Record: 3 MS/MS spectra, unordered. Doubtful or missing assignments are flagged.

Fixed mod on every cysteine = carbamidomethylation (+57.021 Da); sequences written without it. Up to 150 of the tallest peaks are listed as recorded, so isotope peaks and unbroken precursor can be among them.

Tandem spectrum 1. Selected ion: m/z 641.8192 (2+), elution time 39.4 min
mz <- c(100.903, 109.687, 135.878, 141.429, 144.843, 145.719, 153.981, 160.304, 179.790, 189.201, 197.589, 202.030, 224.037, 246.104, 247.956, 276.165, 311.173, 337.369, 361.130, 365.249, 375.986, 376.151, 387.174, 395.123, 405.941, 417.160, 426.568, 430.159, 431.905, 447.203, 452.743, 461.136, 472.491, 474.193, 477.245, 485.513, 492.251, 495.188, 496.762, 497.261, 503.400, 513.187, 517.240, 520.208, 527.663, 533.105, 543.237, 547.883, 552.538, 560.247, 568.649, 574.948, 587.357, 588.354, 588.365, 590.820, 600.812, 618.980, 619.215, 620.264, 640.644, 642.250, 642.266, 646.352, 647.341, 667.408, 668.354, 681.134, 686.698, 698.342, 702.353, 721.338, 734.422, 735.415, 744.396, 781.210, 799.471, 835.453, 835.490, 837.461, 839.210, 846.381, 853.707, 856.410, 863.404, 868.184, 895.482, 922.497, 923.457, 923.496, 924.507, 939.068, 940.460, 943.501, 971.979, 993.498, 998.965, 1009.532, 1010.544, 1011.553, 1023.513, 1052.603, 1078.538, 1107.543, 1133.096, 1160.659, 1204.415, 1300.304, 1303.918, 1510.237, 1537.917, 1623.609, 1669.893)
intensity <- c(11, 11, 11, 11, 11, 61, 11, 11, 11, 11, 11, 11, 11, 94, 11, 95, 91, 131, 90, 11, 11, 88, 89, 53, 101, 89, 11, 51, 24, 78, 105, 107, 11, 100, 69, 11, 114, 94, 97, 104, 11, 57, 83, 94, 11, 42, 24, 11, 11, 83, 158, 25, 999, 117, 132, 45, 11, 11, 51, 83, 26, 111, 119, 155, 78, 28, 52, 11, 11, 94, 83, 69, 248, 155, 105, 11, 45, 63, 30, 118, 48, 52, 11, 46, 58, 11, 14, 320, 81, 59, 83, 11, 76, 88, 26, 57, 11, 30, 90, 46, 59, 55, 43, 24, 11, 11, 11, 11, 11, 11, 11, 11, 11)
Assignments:
ion	m/z
y2	276.165
y5	587.357
y6	734.422
y7	835.453
y8	922.497
y9	1009.532
b4	361.130
y8-18^2+	452.743
y9-17^2+	496.762
y10-18	1078.538
b5-18	430.159
a3	246.104
y9-17^2+ isotope	497.261
y5 isotope	588.365
y8 isotope	923.496
Proposed sequence: DASSSTFPTLTR
Probability: 99%
Theoretical neutral mass: 1281.6201 Da
Mass error: +2.9 ppm
Organism: Homo sapiens

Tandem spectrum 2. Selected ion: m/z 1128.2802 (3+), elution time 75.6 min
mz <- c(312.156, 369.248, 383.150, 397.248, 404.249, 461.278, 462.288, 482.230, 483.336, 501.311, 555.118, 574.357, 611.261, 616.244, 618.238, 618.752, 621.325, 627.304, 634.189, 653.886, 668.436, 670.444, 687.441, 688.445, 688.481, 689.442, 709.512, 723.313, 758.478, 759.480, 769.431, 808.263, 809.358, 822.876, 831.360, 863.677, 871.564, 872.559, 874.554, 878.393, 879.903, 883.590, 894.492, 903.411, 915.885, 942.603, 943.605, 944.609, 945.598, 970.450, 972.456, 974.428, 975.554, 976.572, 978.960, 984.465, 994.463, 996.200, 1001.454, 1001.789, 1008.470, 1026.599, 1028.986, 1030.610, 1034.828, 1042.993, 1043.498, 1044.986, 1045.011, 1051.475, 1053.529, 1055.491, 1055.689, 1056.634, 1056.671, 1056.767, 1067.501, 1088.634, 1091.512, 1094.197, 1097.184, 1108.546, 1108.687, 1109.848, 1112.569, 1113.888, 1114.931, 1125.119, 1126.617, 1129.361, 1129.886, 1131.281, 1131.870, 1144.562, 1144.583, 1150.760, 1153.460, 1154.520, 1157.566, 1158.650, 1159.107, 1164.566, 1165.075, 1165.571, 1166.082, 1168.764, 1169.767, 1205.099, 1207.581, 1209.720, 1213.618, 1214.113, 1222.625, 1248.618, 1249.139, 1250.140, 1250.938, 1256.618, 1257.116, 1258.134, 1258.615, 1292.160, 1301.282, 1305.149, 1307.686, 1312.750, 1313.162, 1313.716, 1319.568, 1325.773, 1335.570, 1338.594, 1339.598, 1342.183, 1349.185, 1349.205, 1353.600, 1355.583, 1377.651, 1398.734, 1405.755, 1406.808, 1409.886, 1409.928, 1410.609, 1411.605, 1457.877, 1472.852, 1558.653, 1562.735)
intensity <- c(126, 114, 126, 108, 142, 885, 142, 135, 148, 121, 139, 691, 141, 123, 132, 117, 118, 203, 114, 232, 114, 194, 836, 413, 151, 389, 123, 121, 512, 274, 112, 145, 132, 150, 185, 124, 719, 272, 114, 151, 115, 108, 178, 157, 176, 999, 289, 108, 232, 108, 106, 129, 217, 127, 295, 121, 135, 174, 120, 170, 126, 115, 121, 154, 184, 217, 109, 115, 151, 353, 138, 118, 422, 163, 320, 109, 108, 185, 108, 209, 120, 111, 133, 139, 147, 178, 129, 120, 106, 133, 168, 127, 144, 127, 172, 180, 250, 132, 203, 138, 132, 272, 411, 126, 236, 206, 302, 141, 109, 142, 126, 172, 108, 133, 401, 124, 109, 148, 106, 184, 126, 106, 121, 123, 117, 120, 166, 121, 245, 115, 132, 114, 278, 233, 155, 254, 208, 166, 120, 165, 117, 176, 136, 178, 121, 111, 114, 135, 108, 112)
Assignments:
ion	m/z
y4	404.249
y5	461.278
y6	574.357
y7	687.441
y8	758.478
y9	871.564
y10	942.603
y11	1055.689
y12	1168.764
y15	1409.928
b5	616.244
b9	1153.460
b11	1353.600
b12	1410.609
y12-18	1150.760
y14-17^2+	668.436
y22-17^2+	1056.634
b11-18	1335.570
LALA internal	369.248
y7 isotope	688.445
y8 isotope	759.480
y10 isotope	943.605
y10 2nd isotope	944.609
b12 isotope	1411.605
Proposed sequence: MYSSFQVM(ox)YTVGYSLSLGALLLALAILGGLSK
Probability: 90%
Theoretical neutral mass: 3381.7968 Da
Mass error: +6.5 ppm
Organism: Homo sapiens

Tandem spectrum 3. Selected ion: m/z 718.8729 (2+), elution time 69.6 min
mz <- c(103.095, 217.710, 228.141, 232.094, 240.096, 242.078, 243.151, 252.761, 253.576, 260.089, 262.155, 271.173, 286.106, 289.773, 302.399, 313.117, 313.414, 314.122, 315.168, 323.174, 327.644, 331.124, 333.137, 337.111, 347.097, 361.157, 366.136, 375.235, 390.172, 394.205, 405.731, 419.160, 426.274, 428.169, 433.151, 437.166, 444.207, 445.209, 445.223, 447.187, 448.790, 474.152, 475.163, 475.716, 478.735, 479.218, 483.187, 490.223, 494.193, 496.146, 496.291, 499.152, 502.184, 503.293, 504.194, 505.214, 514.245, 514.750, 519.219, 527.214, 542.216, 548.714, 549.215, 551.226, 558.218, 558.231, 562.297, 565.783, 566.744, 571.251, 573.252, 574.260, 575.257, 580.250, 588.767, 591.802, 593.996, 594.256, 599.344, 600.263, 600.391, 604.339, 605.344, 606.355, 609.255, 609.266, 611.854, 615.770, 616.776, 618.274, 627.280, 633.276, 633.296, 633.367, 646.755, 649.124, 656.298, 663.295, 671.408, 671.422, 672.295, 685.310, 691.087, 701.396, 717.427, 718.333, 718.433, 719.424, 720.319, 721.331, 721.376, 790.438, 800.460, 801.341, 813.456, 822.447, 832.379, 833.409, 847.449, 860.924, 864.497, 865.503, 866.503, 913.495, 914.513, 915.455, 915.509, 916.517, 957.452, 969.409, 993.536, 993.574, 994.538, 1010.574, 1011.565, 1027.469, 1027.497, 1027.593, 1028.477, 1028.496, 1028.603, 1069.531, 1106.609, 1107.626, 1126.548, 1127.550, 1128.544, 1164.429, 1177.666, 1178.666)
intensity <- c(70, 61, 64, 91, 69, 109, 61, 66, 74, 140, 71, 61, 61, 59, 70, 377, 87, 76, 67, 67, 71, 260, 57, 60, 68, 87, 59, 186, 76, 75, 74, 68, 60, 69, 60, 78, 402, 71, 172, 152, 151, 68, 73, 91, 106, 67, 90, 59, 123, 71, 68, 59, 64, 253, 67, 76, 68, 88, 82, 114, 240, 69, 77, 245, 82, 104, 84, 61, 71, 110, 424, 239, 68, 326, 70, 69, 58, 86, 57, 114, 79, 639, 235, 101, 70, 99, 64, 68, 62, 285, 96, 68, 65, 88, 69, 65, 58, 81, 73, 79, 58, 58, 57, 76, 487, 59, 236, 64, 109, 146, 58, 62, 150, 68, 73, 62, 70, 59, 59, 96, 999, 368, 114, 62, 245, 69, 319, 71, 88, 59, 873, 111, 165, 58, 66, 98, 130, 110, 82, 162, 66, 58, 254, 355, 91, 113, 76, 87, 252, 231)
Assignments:
ion	m/z
y7	864.497
y8	993.536
y9	1106.609
b3	331.124
b4	444.207
b5	573.252
y7-17	847.449
b3-18	313.117
b3-18 isotope	314.122
b4 isotope	445.209
b5 isotope	574.260
y7 isotope	865.503
y7 2nd isotope	866.503
y8 isotope	994.538
Proposed sequence: SDQLEMHHAKIK
Probability: 70%

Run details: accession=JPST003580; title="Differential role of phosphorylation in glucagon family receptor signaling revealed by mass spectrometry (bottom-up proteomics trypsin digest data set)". Sample: Homo sapiens. Recorded for this sample: strain: FreeStyle 293-F; material: cells; treatment: glucagon (1-29); dose: 1 µM; time: 10 min. The enzyme used for digestion was trypsin.